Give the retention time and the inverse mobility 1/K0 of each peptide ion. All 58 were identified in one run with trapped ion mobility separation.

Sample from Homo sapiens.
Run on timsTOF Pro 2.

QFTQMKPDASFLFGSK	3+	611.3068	73.9	0.849
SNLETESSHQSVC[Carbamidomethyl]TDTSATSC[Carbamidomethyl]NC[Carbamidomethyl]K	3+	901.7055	34.2	1.100
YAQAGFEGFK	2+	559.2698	53.0	0.905
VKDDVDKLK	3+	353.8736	30.0	0.737
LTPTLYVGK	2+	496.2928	78.6	0.853
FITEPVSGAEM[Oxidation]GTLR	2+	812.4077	59.8	1.067
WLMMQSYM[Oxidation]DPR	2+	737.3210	68.5	1.025
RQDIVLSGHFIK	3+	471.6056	50.7	0.825
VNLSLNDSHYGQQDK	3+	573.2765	45.0	0.839
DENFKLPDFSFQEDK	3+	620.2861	80.2	0.822
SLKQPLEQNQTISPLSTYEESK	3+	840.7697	62.8	1.001
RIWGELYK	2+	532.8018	49.1	0.900
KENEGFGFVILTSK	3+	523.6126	71.0	0.842
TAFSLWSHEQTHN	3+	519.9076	55.5	0.825
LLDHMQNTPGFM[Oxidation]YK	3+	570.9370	57.7	0.801
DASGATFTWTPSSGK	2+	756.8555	60.7	1.017
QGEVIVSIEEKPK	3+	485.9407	47.5	0.853
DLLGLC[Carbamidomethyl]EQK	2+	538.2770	61.6	0.899
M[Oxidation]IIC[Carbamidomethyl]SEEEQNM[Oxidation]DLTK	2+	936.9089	47.0	1.119
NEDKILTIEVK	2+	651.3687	55.8	1.015
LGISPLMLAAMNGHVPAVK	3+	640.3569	86.7	0.970
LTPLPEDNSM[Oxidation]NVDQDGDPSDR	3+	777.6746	54.9	0.942
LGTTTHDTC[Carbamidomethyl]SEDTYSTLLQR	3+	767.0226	57.6	0.950
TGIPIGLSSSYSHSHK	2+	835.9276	46.2	1.202
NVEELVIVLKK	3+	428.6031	66.8	0.761
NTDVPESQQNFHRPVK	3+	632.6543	31.5	0.895
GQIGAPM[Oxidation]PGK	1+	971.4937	33.5	1.295
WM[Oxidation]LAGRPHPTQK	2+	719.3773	31.1	1.012
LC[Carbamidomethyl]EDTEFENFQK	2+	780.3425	57.7	1.055
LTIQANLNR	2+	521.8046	49.8	0.890
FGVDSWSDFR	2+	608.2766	74.0	0.936
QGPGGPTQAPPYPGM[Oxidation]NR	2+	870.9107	41.8	1.097
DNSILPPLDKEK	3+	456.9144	56.9	0.740
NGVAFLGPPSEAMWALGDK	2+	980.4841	92.7	1.173
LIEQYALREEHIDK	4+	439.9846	50.7	0.781
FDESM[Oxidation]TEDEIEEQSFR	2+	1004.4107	64.6	1.148
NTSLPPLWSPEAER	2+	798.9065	72.9	1.059
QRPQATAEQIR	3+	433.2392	30.3	0.811
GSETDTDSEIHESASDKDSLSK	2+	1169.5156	33.6	1.270
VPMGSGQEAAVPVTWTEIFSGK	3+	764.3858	94.8	1.041
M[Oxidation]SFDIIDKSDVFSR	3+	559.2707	71.2	0.845
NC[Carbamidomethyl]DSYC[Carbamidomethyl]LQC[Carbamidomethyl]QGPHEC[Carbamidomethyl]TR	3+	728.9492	36.5	0.912
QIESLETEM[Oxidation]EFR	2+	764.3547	57.6	1.036
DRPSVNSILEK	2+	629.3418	49.3	0.955
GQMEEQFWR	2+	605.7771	58.0	0.934
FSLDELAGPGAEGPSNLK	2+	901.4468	77.2	1.118
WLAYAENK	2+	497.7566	47.0	0.852
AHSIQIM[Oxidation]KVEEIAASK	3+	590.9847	49.0	0.853
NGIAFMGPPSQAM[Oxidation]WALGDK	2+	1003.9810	82.7	1.181
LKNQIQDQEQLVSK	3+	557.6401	40.5	0.822
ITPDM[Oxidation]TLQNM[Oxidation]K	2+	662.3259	37.7	0.991
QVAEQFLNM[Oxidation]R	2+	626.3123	52.4	0.954
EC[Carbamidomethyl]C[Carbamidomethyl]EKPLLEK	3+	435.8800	34.0	0.819
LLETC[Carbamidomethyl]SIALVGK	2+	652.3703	67.1	0.992
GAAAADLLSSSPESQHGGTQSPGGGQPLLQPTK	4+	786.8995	64.1	1.063
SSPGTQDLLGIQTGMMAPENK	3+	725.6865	76.8	0.994
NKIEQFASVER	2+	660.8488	42.3	0.976
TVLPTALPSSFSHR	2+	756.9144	63.7	1.106